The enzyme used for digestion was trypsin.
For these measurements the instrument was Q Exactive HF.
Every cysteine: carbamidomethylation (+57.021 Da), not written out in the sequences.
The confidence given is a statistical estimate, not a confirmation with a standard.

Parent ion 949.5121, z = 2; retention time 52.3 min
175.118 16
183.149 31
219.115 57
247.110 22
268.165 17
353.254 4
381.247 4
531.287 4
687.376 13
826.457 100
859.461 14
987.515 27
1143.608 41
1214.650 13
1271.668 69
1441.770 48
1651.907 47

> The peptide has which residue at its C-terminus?
Arginine, i.e. R.

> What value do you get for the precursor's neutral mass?
Neutral mass: 1897.010 Da; formula: (m/z − 1.00728) × 2.

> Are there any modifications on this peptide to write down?
Yes. To report: oxidation on M1.

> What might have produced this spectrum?
M[Oxidation]VPIGLGAGVQTAGVEINR - 0.99

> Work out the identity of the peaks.
- y1+, 175.118
- a2+, 219.115
- b2+, 247.110
- internal-PIG, 268.165
- internal-PIGL, 381.247
- y4+, 531.287
- y6+, 687.376
- y17++, 826.457
- y8+, 859.461
- y9+, 987.515
- y11+, 1143.608
- y12+, 1214.650
- y13+, 1271.668
- y15+, 1441.770
- y17+, 1651.907

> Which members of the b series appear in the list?
b2.

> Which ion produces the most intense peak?
You are looking at y17++ at m/z 826.457, which corresponds to the last 17 residues (PIGLGAGVQTAGVEINR), charge 2+.

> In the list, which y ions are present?
y1, y4, y6, y8, y9, y11, y12, y13, y15 and y17.

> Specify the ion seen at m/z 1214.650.
For m/z 1214.650, the assignment is y12+: the last 12 residues (AGVQTAGVEINR), charge 1+.